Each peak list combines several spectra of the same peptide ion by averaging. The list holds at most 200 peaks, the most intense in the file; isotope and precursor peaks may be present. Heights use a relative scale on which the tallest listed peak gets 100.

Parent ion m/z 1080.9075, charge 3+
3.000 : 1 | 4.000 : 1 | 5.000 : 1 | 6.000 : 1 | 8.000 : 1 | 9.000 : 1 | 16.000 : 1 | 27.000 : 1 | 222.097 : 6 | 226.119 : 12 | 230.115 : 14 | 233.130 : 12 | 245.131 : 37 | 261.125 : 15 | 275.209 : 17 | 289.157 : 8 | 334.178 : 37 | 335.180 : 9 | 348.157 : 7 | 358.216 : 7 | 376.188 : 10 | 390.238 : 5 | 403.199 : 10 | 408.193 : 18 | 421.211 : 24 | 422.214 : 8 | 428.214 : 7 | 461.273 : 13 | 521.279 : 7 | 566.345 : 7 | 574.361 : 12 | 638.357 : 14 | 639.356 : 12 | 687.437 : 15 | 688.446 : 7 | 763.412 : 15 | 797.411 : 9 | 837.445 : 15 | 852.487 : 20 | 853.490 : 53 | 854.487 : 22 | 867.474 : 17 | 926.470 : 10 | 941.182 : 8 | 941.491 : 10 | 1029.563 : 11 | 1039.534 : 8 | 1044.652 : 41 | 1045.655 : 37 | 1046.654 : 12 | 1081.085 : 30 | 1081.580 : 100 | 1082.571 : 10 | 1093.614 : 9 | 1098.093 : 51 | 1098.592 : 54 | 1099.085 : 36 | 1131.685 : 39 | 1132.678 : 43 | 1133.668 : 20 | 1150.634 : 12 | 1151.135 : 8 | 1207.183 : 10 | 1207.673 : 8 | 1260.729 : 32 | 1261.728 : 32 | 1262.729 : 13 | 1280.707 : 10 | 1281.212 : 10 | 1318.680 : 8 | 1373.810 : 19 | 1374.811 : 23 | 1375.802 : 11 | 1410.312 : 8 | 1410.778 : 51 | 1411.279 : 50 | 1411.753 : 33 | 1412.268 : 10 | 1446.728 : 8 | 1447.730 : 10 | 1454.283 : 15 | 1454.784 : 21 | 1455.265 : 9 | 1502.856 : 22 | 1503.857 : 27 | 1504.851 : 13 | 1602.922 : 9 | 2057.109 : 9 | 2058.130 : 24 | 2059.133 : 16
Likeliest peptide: GYLSPYFIN(deam)KPETGAVELESPFILLADKK
Probability: 99%
Could also be: none close
Mods: deamidation on N9; Matched intensity: 53%; Source protein: Chaperonin GroEL (groEL, P0A6F5); Residues whose order the peaks leave open: G1-L3, P5-Y6, N9-K10, P11-V16, P21-I23
Marked peaks:
| m/z | ion |
|---|---|
| 275.209 | y2 |
| 390.238 | y3 |
| 461.273 | y4 |
| 574.361 | y5 |
| 687.437 | y6 |
| 1044.652 | y9 |
| 1131.685 | y10 |
| 566.345 | y10 2+ |
| 1260.729 | y11 |
| 1373.810 | y12 |
| 1502.856 | y13 |
| 2057.109 | y19 |
| 1150.634 | y21 2+ |
| 1207.183 | y22 2+ |
| 1280.707 | y23 2+ |
| 1410.778 | y25 2+ |
| 1454.283 | y26 2+ |
| 334.178 | b3 |
| 421.211 | b4 |
| 941.491 | b8 |
| 403.199 | b4-H2O |
| 230.115 | int(TGA) |
| 348.157 | int(SPY) |
| 358.216 | int(PFI) |
| 376.188 | int(FIN(deam)) |
| 408.193 | int(PYF) |
| 521.279 | int(PYFI) |
| 335.180 | b3 isotope |
| 422.214 | b4 isotope |
| 688.446 | y6 isotope |
| 1045.655 | y9 isotope |
| 1046.654 | y9 2nd isotope |
| 1132.678 | y10 isotope |
| 1133.668 | y10 2nd isotope |
| 1151.135 | y21 2+ isotope |
| 1207.673 | y22 2+ isotope |
| 1261.728 | y11 isotope |
| 1262.729 | y11 2nd isotope |
| 1281.212 | y23 2+ isotope |
| 1374.811 | y12 isotope |
| 1375.802 | y12 2nd isotope |
| 1411.279 | y25 2+ isotope |
| 1454.784 | y26 2+ isotope |
| 1455.265 | y26 2+ 2nd isotope |
| 1503.857 | y13 isotope |
| 1504.851 | y13 2nd isotope |

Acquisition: Taxon: Escherichia coli. The data were collected using HCD fragmentation.